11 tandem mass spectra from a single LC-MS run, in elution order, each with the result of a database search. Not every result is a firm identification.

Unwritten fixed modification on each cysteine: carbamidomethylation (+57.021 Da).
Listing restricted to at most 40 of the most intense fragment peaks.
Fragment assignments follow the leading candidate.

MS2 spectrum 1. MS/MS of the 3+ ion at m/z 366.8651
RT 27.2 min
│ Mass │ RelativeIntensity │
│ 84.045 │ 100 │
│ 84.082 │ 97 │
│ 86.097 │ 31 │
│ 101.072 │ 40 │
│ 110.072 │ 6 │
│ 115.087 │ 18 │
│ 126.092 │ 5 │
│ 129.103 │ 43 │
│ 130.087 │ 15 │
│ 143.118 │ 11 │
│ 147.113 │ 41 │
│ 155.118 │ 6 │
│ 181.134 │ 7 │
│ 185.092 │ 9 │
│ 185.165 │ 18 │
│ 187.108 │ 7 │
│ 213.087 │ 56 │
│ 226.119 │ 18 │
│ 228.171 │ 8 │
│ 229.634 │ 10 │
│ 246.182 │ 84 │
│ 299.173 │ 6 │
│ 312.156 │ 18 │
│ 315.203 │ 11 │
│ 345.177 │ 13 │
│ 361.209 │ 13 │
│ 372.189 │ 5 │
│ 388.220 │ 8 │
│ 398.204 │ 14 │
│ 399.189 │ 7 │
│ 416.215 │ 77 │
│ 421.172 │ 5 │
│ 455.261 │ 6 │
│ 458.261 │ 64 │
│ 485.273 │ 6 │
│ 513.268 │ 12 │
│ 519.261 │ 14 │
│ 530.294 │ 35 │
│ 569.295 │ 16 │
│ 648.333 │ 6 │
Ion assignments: y1 at 147.113; y2 at 246.182; y3 at 361.209; y4 at 458.261; y4^2+ at 229.634; b3 at 345.177; b4 at 416.215; b5 at 513.268; y1-H2O at 129.103; y1-NH3 at 130.087; y2-H2O at 228.171; y5-NH3 at 569.295; b4-H2O at 398.204; b4-NH3 at 399.189; a4 at 388.220; a5 at 485.273; internal PDV at 312.156; imm(Q-NH3) at 84.045; imm(K-NH3) at 84.082; imm(Q) at 101.072
Candidate: KTDAPQPDVK
Posterior probability: 99%
Other possibilities: none
Calculated monoisotopic mass: 1097.5717 Da
Species: Mus musculus
Neutral mass: 1097.573 Da
Stretches of unproven order: K1-D3

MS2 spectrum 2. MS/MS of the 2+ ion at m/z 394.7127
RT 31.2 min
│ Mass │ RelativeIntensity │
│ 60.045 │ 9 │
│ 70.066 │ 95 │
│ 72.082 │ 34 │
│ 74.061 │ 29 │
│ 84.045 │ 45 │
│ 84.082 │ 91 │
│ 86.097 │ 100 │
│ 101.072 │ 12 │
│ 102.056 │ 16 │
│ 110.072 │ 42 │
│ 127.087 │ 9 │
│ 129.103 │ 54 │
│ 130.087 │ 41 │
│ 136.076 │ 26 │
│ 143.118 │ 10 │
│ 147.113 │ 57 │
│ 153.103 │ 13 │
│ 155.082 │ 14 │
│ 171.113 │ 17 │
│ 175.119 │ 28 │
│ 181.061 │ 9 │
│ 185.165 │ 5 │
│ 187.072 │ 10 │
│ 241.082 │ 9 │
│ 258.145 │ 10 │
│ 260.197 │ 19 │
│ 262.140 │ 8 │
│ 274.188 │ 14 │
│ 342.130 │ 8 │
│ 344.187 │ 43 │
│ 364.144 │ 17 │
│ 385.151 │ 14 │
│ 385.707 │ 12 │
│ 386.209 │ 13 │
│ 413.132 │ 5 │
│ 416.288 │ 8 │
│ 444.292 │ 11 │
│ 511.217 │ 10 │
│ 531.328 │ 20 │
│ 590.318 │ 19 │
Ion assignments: y1 at 147.113; y2 at 262.140; y6 at 590.318; y7^2+ at 344.187; y1-H2O at 129.103; y1-NH3 at 130.087; y5-H2O^2+ at 258.145; a1 at 74.061; a2 at 171.113; p-H2O^2+ at 385.707; internal PG-CO at 127.087; internal PG at 155.082; internal AD at 187.072; imm(S) at 60.045; imm(P) at 70.066; imm(K-NH3) at 84.082; imm(L/I) at 86.097
Candidate: TPGLSADK
Posterior probability: 98%
Other possibilities: none
Calculated monoisotopic mass: 787.4076 Da
Species: Mus musculus
Neutral mass: 787.411 Da
Stretches of unproven order: G3-A6

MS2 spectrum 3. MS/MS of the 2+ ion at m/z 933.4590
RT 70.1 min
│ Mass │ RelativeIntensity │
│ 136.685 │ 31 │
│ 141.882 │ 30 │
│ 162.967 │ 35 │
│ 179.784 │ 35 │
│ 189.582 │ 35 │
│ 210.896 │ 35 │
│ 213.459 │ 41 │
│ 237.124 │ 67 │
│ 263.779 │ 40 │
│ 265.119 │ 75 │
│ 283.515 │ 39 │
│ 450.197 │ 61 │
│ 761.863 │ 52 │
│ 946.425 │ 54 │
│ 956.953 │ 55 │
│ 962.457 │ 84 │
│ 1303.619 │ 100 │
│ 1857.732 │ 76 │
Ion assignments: y9 at 962.457; y12 at 1303.619; b2 at 265.119; b4 at 450.197; a2 at 237.124
Candidate: TYNALNNLSVNSENQGK
Posterior probability: 90%
Other possibilities: none
Calculated monoisotopic mass: 1864.8915 Da
Species: Mus musculus
Neutral mass: 1864.903 Da
Stretches of unproven order: T1-Y2, N3-A4, N6-L8, S9-K17

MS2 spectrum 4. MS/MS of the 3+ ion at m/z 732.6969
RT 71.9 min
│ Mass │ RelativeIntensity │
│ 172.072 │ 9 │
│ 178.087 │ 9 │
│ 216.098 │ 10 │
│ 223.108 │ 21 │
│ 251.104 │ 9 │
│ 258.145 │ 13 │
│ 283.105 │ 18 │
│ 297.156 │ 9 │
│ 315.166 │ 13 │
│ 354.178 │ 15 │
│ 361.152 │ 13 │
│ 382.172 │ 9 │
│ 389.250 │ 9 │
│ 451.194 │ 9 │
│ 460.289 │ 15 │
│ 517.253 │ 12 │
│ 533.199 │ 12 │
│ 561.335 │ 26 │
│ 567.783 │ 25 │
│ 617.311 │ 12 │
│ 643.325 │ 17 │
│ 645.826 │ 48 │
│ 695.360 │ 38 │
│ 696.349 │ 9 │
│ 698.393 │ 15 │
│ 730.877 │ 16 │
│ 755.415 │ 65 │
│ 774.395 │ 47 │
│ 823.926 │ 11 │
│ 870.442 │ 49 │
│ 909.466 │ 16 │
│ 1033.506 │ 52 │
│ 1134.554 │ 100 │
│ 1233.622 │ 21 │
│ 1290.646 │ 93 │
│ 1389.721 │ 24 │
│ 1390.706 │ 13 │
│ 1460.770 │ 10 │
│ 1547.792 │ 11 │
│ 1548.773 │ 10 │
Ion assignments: b12 at 1233.622; b12^2+ at 617.311; b13 at 1389.721; b13^2+ at 695.360; b14 at 1460.770; b14^2+ at 730.877; b15^2+ at 823.926
Candidate: QAALRSTGHSHSRAWCSQR
Posterior probability: 60%
Other possibilities: none
Neutral mass: 2195.069 Da

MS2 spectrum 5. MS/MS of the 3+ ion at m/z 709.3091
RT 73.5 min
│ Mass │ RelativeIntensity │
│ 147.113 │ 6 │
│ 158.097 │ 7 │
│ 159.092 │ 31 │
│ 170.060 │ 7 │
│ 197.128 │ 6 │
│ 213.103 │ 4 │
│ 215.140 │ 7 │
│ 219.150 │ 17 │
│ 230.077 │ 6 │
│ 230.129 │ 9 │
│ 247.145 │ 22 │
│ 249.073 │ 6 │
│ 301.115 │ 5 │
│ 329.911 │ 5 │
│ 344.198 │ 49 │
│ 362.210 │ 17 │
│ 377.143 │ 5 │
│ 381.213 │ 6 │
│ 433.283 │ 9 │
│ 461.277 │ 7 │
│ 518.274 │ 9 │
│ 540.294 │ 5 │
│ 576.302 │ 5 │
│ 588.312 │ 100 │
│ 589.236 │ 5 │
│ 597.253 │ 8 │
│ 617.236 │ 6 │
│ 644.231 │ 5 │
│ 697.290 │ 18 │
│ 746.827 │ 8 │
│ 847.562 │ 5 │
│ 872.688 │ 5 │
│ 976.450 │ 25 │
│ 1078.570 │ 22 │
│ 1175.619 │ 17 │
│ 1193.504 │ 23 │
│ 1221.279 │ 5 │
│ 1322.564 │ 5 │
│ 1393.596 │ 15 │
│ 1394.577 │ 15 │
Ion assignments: y1 at 147.113; y3 at 381.213; y4 at 518.274; y9 at 976.450; y11 at 1193.504; y11^2+ at 597.253; y12 at 1322.564; y13 at 1393.596; y13^2+ at 697.290; y14^2+ at 746.827; b5-NH3 at 617.236; a2 at 230.129; internal ADN at 301.115; internal DNF at 377.143; imm(W) at 159.092
Candidate: WADNFVAEGCGGSQEHSFK
Posterior probability: 90%
Other possibilities: none
Calculated monoisotopic mass: 2124.8960 Da
Species: Mus musculus
Neutral mass: 2124.905 Da
Stretches of unproven order: W1-F5, G9-C10, G11-E15, S17-F18

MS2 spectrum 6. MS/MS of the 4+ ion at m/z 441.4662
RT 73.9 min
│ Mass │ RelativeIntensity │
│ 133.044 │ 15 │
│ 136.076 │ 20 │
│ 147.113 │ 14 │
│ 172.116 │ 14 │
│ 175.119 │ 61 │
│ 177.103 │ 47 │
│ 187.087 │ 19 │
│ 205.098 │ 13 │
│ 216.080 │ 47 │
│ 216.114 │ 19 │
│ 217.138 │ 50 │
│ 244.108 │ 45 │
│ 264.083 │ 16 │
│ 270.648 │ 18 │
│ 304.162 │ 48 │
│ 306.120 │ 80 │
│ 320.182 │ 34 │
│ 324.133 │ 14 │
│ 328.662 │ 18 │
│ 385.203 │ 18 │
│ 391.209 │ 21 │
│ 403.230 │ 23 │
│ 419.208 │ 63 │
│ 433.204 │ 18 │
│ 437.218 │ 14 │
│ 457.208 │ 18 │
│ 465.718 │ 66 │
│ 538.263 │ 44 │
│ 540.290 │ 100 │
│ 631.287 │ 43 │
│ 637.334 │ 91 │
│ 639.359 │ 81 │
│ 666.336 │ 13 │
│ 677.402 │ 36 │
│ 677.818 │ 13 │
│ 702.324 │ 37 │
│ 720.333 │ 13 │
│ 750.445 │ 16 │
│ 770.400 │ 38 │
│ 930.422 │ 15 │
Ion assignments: y1 at 175.119; y2 at 304.162; y3 at 403.230; y4 at 540.290; y4^2+ at 270.648; y5 at 639.359; y5^2+ at 320.182; y6 at 770.400; y7 at 930.422; y7^2+ at 465.718; b3 at 324.133; b4 at 437.218; b7 at 720.333; y7-NH3^2+ at 457.208; b3-H2O at 306.120; b4-H2O at 419.208; b6-H2O at 631.287; b7-H2O at 702.324; imm(C(cam)) at 133.044
Candidate: EGHLPDAICMVHVER
Posterior probability: 99%
Other possibilities: none
Calculated monoisotopic mass: 1761.8291 Da
Species: Mus musculus
Neutral mass: 1761.836 Da
Stretches of unproven order: E1-H3, P5-A7

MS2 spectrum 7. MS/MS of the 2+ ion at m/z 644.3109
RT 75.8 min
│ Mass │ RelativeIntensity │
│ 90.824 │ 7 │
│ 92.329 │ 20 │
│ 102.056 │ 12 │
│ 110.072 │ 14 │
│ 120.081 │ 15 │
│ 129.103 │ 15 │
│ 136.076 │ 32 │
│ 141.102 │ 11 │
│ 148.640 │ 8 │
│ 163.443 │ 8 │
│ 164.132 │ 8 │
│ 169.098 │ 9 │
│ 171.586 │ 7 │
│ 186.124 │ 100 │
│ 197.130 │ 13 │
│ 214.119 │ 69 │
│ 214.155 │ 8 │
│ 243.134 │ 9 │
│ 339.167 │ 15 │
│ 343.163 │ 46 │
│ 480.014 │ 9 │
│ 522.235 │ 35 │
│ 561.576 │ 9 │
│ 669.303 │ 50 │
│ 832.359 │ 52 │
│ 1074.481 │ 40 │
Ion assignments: y5 at 522.235; y6 at 669.303; y7 at 832.359; y9 at 1074.481; b2 at 214.119; b3 at 343.163; y1-H2O at 129.103; a2 at 186.124; internal EL at 243.134; imm(E) at 102.056; imm(F) at 120.081; imm(Y) at 136.076
Candidate: NVELYFSGCAK
Posterior probability: 99%
Other possibilities: none
Calculated monoisotopic mass: 1286.5965 Da
Species: Mus musculus
Neutral mass: 1286.607 Da
Stretches of unproven order: N1-V2, S7-K11

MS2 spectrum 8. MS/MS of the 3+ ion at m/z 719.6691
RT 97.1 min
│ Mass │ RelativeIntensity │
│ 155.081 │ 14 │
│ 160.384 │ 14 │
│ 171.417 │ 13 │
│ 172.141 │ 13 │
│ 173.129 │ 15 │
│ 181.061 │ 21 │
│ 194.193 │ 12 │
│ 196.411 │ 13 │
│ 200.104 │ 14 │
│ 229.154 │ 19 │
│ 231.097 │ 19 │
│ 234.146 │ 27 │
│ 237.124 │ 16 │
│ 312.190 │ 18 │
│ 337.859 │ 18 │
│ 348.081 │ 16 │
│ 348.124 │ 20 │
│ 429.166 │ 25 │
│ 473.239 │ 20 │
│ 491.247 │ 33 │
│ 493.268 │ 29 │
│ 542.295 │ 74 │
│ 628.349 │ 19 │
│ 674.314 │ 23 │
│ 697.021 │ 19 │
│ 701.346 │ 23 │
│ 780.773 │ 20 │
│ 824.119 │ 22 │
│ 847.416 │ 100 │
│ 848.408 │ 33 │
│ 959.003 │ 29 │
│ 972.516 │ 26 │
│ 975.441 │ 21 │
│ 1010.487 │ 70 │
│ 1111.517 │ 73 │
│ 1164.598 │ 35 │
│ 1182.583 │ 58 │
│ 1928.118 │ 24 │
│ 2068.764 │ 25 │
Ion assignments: y2 at 234.146; y4 at 491.247; y7 at 847.416; y8 at 1010.487; y9 at 1111.517; y10 at 1182.583; b9 at 975.441; y4-H2O at 473.239; y4-H2O^2+ at 237.124; y6-NH3 at 701.346; b4-H2O at 429.166; internal AQ at 200.104; internal TE at 231.097
Candidate: ESTEAQSLEATYENLEQSK
Posterior probability: 90%
Other possibilities: none
Calculated monoisotopic mass: 2155.9757 Da
Species: Mus musculus
Neutral mass: 2155.985 Da
Stretches of unproven order: E1-E9, E13-L15, E16-Q17, S18-K19

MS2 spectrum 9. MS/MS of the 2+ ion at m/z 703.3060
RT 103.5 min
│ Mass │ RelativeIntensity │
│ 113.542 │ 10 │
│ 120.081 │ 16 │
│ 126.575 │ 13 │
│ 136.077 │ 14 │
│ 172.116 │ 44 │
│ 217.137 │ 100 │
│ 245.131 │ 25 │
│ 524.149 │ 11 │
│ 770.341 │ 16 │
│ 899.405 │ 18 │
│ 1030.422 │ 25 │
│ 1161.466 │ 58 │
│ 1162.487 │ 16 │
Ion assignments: y9 at 1161.466; b2 at 245.131; a2 at 217.137
Candidate: LMEDQQHM[Oxidation]AMR
Posterior probability: 30%
Other possibilities: LMEDQQHMAM[Oxidation]R [30%]
The peaks do not settle the modification site.
Neutral mass: 1404.597 Da

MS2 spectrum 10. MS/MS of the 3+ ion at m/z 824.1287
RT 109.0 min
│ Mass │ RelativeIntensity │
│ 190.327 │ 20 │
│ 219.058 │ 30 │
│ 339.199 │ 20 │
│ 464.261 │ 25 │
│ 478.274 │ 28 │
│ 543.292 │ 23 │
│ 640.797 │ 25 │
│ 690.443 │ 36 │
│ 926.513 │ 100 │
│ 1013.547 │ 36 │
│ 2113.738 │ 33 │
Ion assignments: y8 at 926.513; y9 at 1013.547; b4 at 478.274; b6 at 690.443
Candidate: HLQVVLLDSNPLQSPPAQICLK
Posterior probability: 60%
Other possibilities: none
Neutral mass: 2469.364 Da

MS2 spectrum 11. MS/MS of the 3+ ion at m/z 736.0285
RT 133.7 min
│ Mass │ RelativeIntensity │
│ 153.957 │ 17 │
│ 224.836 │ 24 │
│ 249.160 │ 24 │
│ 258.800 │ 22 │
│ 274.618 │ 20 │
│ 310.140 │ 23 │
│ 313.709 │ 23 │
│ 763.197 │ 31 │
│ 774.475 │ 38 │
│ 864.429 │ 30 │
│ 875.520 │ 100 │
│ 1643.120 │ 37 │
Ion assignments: y8 at 774.475; y9 at 875.520; a2 at 249.160
Candidate: YLDGMDSDFTSVTGLLTGSVK
Posterior probability: 60%
Other possibilities: none
Neutral mass: 2205.064 Da

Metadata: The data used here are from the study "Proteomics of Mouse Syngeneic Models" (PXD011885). Material from Mus musculus was analysed. Recorded for this sample: strain: F9; tumor type: teratocarcinoma; extract: membrane-enriched fraction. Digested with trypsin. These are HCD spectra acquired on Q Exactive.